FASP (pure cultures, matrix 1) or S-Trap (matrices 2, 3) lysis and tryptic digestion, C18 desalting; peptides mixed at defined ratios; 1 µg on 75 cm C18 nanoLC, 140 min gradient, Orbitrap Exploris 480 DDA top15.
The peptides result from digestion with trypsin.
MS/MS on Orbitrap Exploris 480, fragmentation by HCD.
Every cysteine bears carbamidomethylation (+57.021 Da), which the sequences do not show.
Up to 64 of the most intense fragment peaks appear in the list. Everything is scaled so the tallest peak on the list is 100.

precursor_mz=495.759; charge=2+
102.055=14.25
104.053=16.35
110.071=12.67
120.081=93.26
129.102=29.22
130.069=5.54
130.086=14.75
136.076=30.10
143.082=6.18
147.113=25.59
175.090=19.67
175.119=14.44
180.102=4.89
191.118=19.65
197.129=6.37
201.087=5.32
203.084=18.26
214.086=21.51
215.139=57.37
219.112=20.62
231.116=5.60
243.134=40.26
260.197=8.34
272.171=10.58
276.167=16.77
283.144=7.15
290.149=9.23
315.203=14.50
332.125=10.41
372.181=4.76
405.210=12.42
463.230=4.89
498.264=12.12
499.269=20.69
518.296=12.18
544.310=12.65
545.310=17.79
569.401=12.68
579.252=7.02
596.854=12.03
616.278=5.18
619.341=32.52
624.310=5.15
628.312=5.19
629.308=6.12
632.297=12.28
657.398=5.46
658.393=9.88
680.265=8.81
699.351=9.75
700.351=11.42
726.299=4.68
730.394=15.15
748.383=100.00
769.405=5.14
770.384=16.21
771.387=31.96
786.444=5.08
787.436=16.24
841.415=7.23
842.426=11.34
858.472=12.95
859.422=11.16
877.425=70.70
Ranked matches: {"IEETLETR": 0.98}
Modifications: none
Formula: C41H71N11O17
Monoisotopic mass: 989.5029 Da
Cleavages seen: 7 of 7
Residues whose order the peaks leave open: none
Matched peaks: imm(E) at 102.055, y1 at 175.119, a2 at 215.139, b2 at 243.134, y2 at 276.167, b3 at 372.181, y3 at 405.210, y4 at 518.296, y5 at 619.341, y6 at 748.383, y7-H2O at 859.422, y7 at 877.425